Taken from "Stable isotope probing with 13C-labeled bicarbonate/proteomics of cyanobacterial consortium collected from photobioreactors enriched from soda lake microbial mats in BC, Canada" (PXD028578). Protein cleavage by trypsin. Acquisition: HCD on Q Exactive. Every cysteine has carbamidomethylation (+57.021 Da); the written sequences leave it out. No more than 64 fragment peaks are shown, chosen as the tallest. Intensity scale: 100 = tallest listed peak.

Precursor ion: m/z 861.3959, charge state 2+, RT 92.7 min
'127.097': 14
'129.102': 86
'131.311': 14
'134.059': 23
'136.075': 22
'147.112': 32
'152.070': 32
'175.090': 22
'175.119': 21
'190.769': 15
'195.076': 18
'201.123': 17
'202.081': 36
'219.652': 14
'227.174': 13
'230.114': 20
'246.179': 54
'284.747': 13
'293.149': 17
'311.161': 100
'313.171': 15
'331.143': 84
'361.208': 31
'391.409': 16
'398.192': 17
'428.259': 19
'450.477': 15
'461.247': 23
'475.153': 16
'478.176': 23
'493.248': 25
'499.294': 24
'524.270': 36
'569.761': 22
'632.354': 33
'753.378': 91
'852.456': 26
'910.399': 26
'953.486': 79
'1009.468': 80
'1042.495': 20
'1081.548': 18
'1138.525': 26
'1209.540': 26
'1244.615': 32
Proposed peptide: MAQM[+15.9949]YQTVTQYDVK
Probability correct: 0.99
Molecular formula: C74H116N18O25S2
Calculated mass: 1720.7800 Da
Precursor error: -1.6 ppm
Share of listed intensity explained: 45%
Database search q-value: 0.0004
Annotated peaks: 129.102: y1-H2O | 136.075: immonium Y | 147.112: y1 | 175.090: a2 | 246.179: y2 | 331.143: b3 | 361.208: y3 | 478.176: b4 | 524.270: y4 | 753.378: y6 | 852.456: y7 | 953.486: y8 | 1081.548: y9 | 1244.615: y10